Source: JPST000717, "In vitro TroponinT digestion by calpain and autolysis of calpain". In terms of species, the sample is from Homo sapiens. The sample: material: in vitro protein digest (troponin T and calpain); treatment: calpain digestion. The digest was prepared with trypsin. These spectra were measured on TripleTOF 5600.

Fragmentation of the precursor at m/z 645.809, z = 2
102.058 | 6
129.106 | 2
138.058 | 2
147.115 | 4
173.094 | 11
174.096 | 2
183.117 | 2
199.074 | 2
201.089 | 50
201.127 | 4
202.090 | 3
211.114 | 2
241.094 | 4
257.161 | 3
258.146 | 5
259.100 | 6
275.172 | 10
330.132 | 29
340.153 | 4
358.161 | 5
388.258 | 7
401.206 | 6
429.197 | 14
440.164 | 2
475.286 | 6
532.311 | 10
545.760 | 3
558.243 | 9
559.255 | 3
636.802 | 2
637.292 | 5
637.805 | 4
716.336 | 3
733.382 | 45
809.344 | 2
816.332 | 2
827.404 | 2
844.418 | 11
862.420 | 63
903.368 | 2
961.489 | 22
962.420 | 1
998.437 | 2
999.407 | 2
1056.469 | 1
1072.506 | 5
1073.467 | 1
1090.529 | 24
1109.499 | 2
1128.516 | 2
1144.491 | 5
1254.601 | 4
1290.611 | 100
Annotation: y1 147.115, a2 173.094, a2 isotope 174.096, b2 201.089, b2 isotope 202.090, y2-H2O 257.161, y2-NH3 258.146, y2 275.172, b3 330.132, internal-EEV 358.161, y3 388.258, b4 429.197, y4 475.286, y5 532.311, b5 558.243, p-H2O++ 636.802, p-NH3++ 637.292, y7 733.382, b8 816.332, y8-H2O 844.418, y8 862.420, b9 903.368, y9 961.489, b10-H2O 998.437, b10-NH3 999.407, y10-H2O 1072.506, y10 1090.529, b11 1144.491, p 1290.611
First choice: AEEVESNGSLQK
ID confidence: 0.99
Modifications: none; Elemental formula: C52H87N15O23; Bonds covered: 9 of 11; Source protein: Calpain-2 catalytic subunit (CAPN2, P17655); Measured neutral mass: 1289.603 Da; Specificity: one end was not made by the enzyme; Stretches of unproven order: A1-E2, S6-N7